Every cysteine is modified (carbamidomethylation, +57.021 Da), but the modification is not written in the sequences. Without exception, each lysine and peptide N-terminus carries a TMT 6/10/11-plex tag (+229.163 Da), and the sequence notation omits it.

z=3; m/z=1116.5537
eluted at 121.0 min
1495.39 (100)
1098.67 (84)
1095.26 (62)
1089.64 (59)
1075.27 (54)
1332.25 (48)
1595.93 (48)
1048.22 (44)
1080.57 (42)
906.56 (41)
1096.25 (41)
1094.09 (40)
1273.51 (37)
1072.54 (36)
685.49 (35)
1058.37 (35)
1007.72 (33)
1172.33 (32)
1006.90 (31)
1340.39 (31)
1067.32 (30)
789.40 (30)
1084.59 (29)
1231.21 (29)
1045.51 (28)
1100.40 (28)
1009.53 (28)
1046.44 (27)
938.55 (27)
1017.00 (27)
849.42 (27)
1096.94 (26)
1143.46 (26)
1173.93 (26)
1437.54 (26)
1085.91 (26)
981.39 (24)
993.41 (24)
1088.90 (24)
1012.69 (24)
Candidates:
1. IINDYEEFSKGEELCGVMTISDSPR: 90%
Formula: C139[13C]8H233N33[15N]2O49S2
Error: -2.2 ppm
Intensity explained: 34%
Backbone bonds with an ion: 8 of 24
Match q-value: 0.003
Residues whose order the peaks leave open: I1-D4, Y5-F8, S9-K10, G11-E13, L14-C15, M18-D22, S23-R25
Fragment ions: 906.56 = y(8); 1048.22 = y(17)++; 1332.25 = y(21)++; 685.49 = b(4); 849.42 = b(10)++; 1006.90 = b(13)++; 1143.46 = b(15)++; 1172.33 = b(16)++; 1495.39 = b(22)++; 1045.51 = y(10)-NH3; 1089.64 = b(7)-NH3; 1437.54 = b(21)++ or y(23)-H2O++

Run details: Sample from Homo sapiens. The peptides result from digestion with trypsin. The peptide ions were fragmented by CID; the mass spectrometer was Orbitrap Fusion Lumos. Low-resolution MS/MS; allow 0.5 m/z on fragment masses.